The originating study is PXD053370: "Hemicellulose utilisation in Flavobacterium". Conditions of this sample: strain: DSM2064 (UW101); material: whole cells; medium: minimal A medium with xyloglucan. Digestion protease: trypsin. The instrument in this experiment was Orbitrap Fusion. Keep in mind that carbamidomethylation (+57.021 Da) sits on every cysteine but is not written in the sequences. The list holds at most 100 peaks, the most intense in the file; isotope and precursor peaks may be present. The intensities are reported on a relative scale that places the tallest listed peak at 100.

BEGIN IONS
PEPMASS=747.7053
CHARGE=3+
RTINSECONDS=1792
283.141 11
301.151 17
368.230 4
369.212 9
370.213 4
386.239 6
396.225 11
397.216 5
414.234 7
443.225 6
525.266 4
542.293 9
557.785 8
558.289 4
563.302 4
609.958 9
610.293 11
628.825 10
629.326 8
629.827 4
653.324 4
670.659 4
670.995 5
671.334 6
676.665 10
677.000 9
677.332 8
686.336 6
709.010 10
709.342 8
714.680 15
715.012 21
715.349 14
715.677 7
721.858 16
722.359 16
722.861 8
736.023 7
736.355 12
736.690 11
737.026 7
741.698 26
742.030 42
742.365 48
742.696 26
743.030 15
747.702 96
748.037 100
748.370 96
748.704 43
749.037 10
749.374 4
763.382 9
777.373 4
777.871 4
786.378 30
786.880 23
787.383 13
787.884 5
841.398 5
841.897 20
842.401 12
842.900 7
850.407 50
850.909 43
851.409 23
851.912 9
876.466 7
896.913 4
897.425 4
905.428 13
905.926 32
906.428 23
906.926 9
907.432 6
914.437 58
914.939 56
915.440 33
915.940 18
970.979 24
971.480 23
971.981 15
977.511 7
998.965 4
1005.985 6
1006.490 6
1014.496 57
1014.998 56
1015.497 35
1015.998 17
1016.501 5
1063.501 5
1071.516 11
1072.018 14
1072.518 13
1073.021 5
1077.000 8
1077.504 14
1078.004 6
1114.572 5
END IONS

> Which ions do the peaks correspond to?
563.302 y5, 763.382 y7 +EA, 876.466 y8 +I, 977.511 y9 +T, 1114.572 y10 +H, 557.785 y10(2+), 628.825 y12(2+) +AA, 686.336 y13(2+) +D, 721.858 y14(2+) +A, 786.378 y15(2+) +E, 850.407 y16(2+) +Q, 914.437 y17(2+) +Q, 970.979 y18(2+) +L, 1014.496 y19(2+) +S, 676.665 y19(3+), 1071.516 y20(2+) +N, 714.680 y20(3+), 301.151 b3 +VNS, 414.234 b4 +L, 542.293 b5 +Q, 777.373 y15-H2O(2+), 841.398 y16-H2O(2+), 841.897 y16-NH3(2+), 905.428 y17-H2O(2+), 905.926 y17-NH3(2+), 1005.985 y19-NH3(2+), 283.141 b3-H2O, 396.225 b4-H2O, 525.266 b5-NH3, 653.324 b6-NH3, 386.239 a4, 741.698 precursor-H2O(3+), 742.030 precursor-NH3(3+), 747.702 precursor(3+), 443.225 internal NSLQ, 558.289 y10(2+) M+1, 629.326 y12(2+) M+1, 629.827 y12(2+) M+2, 677.000 y19(3+) M+1, 677.332 y19(3+) M+2, 715.012 y20(3+) M+1, 715.349 y20(3+) M+2, 715.677 y20(3+) M+3, 722.359 y14(2+) M+1, 722.861 y14(2+) M+2, 742.365 precursor-NH3(3+) M+1, 742.696 precursor-NH3(3+) M+2, 743.030 precursor-NH3(3+) M+3, 748.037 precursor(3+) M+1, 748.370 precursor(3+) M+2, 748.704 precursor(3+) M+3, 777.871 y15-H2O(2+) M+1, 786.880 y15(2+) M+1, 787.383 y15(2+) M+2, 787.884 y15(2+) M+3, 842.401 y16-NH3(2+) M+1, 842.900 y16-NH3(2+) M+2, 850.909 y16(2+) M+1, 851.409 y16(2+) M+2, 851.912 y16(2+) M+3, 906.428 y17-NH3(2+) M+1, 906.926 y17-NH3(2+) M+2, 907.432 y17-NH3(2+) M+3, 914.939 y17(2+) M+1, 915.440 y17(2+) M+2, 915.940 y17(2+) M+3, 971.480 y18(2+) M+1, 971.981 y18(2+) M+2, 1006.490 y19-NH3(2+) M+1, 1014.998 y19(2+) M+1, 1015.497 y19(2+) M+2, 1015.998 y19(2+) M+3, 1072.018 y20(2+) M+1, 1072.518 y20(2+) M+2, 1073.021 y20(2+) M+3

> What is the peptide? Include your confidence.
VNSLQQEADAAHTIEATTDVK (0.99)